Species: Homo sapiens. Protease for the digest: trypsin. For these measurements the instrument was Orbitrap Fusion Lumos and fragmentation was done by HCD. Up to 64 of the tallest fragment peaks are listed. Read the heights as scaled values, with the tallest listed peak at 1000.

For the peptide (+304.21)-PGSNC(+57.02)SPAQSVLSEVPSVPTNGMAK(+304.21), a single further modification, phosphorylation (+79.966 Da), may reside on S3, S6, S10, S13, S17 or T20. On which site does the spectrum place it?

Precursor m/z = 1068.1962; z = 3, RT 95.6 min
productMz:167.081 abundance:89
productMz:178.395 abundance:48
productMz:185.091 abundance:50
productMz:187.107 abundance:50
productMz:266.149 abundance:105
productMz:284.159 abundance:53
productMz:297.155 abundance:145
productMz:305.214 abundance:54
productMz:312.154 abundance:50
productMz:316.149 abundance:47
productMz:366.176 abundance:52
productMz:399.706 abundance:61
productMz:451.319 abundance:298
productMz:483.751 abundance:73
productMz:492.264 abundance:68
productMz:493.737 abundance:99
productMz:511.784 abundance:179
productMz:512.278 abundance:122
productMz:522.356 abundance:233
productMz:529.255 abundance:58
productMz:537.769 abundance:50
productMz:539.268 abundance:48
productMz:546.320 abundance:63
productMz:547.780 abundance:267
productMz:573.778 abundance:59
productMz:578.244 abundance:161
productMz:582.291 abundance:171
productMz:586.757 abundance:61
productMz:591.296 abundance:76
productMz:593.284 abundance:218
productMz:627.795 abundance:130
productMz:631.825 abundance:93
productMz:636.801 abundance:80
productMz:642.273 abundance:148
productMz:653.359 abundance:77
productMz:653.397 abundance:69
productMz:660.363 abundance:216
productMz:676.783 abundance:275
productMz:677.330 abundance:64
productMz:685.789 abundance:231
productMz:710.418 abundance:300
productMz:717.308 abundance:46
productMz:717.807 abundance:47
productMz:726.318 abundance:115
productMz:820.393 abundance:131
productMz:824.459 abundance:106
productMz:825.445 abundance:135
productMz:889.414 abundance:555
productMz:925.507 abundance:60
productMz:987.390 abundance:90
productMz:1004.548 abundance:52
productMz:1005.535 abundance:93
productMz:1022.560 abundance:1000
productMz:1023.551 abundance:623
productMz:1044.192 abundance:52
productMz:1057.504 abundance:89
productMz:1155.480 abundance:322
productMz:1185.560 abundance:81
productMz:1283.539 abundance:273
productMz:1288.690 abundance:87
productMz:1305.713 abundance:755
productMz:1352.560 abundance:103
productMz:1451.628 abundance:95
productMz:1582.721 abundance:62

Fits S6, not S3: b_3 at 546.320, b_4 at 660.363 and b_5 at 820.393. Modification at S6 explains b_6 at 987.390, b_8 at 1155.480 and b_9 at 1283.539; modification at S10 does not. Take b_6 at 987.390, b_8 at 1155.480 and b_9 at 1283.539: this evidence fits S6 and not S13. The answer is S6, corresponding to (+304.21)-PGSNC(+57.02)S(+79.97)PAQSVLSEVPSVPTNGMAK(+304.21).

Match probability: 99%
Fragment assignments:
167.081 → int PS-H2O
185.091 → int PS
187.107 → int SV
266.149 → int VPS-H2O
284.159 → int VPS
297.155 → int PAQ
305.214 → cleaved tag
316.149 → int SEV
451.319 → y_1
511.784 → y_7 2+
522.356 → y_2
546.320 → b_3
653.359 → y_10 2+
653.397 → y_3
660.363 → b_4
710.418 → y_4
820.393 → b_5
824.459 → y_5
889.414 → b_6-H3PO4
925.507 → y_6
987.390 → b_6
1004.548 → y_7-H2O
1005.535 → y_7-NH3
1022.560 → y_7
1057.504 → b_8-H3PO4
1155.480 → b_8
1185.560 → b_9-H3PO4
1283.539 → b_9
1288.690 → y_10-NH3
1305.713 → y_10
1352.560 → b_10-H2O
1451.628 → b_11-H2O
1582.721 → b_12